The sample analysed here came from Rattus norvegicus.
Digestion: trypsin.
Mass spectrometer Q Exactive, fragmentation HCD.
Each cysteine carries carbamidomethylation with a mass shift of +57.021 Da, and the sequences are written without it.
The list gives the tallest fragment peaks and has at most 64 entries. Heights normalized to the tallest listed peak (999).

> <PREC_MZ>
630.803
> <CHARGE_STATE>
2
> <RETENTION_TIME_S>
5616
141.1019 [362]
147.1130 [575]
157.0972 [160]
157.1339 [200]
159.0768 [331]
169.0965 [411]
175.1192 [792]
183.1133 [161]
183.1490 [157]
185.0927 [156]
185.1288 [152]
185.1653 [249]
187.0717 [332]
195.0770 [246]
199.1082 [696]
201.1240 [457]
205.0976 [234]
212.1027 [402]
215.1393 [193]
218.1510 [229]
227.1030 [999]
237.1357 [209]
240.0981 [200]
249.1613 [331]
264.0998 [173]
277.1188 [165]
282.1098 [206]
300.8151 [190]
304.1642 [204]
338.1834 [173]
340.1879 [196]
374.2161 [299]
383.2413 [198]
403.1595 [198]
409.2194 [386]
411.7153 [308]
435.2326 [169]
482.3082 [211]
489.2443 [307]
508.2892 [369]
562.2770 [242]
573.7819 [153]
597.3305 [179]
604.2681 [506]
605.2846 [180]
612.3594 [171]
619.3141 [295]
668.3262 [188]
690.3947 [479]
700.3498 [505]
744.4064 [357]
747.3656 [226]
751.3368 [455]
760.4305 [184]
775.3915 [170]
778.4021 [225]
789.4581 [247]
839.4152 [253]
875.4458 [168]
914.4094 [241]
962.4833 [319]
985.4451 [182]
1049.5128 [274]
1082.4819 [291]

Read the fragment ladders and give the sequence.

The 2+ precursor at m/z 630.803 corresponds to a neutral mass of 1259.591 Da.

y series (read from the C-terminus; start 19.018, water plus a proton):
y1 147.1130: +128.0952 = K
y3 383.2413: +236.1283 = a gap that may be H + V (this step gives no order)
y4 482.3082: +99.0669 = V
y5 597.3305: +115.0223 = D
y6 744.4064: +147.0759 = F
y7 875.4458: +131.0394 = M
y8 962.4833: +87.0375 = S
y9 1049.5128: +87.0295 = S
From the last y ion to the whole peptide (MH+): 211.09 = a gap that may be N + P (this step gives no order)

Reading, N- to C-terminus: (211.09 Da)SSMFDV(236.1283 Da)K (unresolved stretches are given as masses).

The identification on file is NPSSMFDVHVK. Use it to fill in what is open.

211.09: NP, 211.096 by calculation
236.1283: HV, 236.127 by calculation
The whole peptide comes to 1259.597 Da, against 1259.591 measured.

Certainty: almost certain, 99%
Assigned peaks: y1 = 147.1130; y3 = 383.2413; y4 = 482.3082; y5 = 597.3305; y6 = 744.4064; y7 = 875.4458; y8 = 962.4833; y9 = 1049.5128; y10++ = 573.7819; b2 = 212.1027; b2-NH3 = 195.0770; b3-NH3 = 282.1098